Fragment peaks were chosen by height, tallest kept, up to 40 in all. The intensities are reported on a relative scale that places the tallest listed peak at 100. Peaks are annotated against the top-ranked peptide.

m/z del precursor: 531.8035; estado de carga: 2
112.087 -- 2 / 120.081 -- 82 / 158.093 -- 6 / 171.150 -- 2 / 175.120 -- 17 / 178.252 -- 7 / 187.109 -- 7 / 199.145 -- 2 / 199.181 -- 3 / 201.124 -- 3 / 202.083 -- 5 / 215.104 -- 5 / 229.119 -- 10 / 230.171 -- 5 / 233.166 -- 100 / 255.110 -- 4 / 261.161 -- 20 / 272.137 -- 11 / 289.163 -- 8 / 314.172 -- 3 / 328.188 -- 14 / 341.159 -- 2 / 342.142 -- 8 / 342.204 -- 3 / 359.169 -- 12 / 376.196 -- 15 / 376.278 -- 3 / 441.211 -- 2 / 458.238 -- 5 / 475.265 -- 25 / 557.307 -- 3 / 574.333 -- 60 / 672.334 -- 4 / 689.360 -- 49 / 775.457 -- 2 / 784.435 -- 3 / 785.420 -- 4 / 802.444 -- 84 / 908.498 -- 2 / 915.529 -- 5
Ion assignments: 175.120 y1 +R; 289.163 y2 +N; 376.196 y3 +S; 475.265 y4 +V; 574.333 y5 +V; 689.360 y6 +D; 802.444 y7 +L; 915.529 y8 +I; 261.161 b2 +FI; 158.093 y1-NH3; 272.137 y2-NH3; 359.169 y3-NH3; 458.238 y4-NH3; 557.307 y5-NH3; 672.334 y6-NH3; 784.435 y7-H2O; 785.420 y7-NH3; 233.166 a2; 171.150 internal VV-CO; 187.109 internal VS; 199.145 internal VV; 201.124 internal LD-CO; 202.083 internal SN; 215.104 internal DV; 229.119 internal LD; 314.172 internal DVV; 328.188 internal LDV; 342.204 internal ILD; 112.087 immonium R-NH3; 120.081 immonium F
Sequence: FILDVVSNR
Match confidence: 0.99
Modified residues: none | Calculated monoisotopic mass: 1061.5869 Da | Precursor mass error: +5.2 ppm | Share of listed intensity explained: 93% | Cleavages seen: 8 of 8 | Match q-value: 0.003 | Source protein: 4Fe-4S ferredoxin-type domain-containing protein (Dhaf_3083, B8G045) | Location: 400-408

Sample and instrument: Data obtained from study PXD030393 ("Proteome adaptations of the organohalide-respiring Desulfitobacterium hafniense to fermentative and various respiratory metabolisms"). Taxonomy: Desulfitobacterium hafniense DCB-2. Conditions of this sample: strain: DCB-2; material: cells; extract: OFF-Gel peptide fraction; fraction: 04. The peptides result from digestion with trypsin. Instrument = Orbitrap Fusion Lumos; fragmentation = HCD.